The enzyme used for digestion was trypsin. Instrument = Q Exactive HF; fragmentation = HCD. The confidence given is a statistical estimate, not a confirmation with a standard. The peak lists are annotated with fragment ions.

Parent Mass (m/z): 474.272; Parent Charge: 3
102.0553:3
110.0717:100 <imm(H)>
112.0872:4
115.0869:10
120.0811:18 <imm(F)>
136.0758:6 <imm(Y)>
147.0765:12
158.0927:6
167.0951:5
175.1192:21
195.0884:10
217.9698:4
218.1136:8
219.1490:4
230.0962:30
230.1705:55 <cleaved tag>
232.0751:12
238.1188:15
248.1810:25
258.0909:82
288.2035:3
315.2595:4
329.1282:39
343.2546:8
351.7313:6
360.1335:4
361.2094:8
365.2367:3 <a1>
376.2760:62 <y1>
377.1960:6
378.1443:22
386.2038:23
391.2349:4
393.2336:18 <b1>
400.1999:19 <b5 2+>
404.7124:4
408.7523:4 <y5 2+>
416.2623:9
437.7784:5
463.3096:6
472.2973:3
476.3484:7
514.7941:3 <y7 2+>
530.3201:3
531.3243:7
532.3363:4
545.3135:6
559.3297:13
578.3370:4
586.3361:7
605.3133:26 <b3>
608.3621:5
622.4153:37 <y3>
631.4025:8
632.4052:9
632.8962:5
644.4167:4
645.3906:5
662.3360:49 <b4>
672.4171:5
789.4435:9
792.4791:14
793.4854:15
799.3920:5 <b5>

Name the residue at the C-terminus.
Lysine, i.e. K.

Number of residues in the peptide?
The peptide is 8 residues long.

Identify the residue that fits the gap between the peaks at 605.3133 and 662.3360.
The difference is 57.0227, which corresponds to glycine (G), residue mass 57.0215.

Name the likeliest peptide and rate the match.
1. (tmt)-YPN(deam)GHFVK(tmt), fairly high

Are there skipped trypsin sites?
It has none.